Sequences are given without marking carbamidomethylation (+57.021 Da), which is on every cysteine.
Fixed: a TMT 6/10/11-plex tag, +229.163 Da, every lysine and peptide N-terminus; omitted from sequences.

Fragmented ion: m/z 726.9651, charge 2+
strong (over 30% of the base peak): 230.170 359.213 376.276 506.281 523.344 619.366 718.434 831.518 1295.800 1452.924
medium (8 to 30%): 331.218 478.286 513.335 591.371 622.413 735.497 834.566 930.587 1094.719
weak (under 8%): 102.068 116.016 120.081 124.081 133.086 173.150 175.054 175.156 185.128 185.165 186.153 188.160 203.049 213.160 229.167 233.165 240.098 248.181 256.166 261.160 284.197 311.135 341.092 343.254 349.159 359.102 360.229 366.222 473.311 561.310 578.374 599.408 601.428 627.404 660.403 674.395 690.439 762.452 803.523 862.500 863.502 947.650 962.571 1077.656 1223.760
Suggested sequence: EFLVLVFK
Match probability: 99%
Mods: only the fixed ones
Molecular formula: C67[13C]8H119N11[15N]2O15
Precursor error: -0.1 ppm
Backbone bonds with an ion: 7 of 7
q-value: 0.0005
From protein: Cornulin (CRNN, Q9UBG3)
Organism: Homo sapiens
Identified fragments: 120.081 [imm F] | 185.165 [int(LV-CO)] | 213.160 [int(LV)] | 230.170 [intact tag] | 233.165 [int(FL-CO)] | 261.160 [int(FL)] | 331.218 [a1] | 359.213 [b1] | 360.229 [int(FLV)] | 376.276 [y1] | 473.311 [int(FLVL)] | 478.286 [a2] | 506.281 [b2] | 523.344 [y2] | 591.371 [a3] | 619.366 [b3] | 622.413 [y3] | 690.439 [a4] | 718.434 [b4] | 735.497 [y4] | 803.523 [a5] | 831.518 [b5] | 834.566 [y5] | 930.587 [b6] | 947.650 [y6] | 1077.656 [b7] | 1094.719 [y7] | 1452.924 [p]

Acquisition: Source species: Homo sapiens. Conditions of this sample: material: esophageal biopsy; multiplexed: Barrett's esophagus, paired adjacent normal and non-Barrett's control biopsies. Proteolysis was carried out with trypsin. These spectra were measured on Q Exactive HF-X. Peaks come from MaxQuant's processed lists, in which most multiply charged fragments are given as 1+.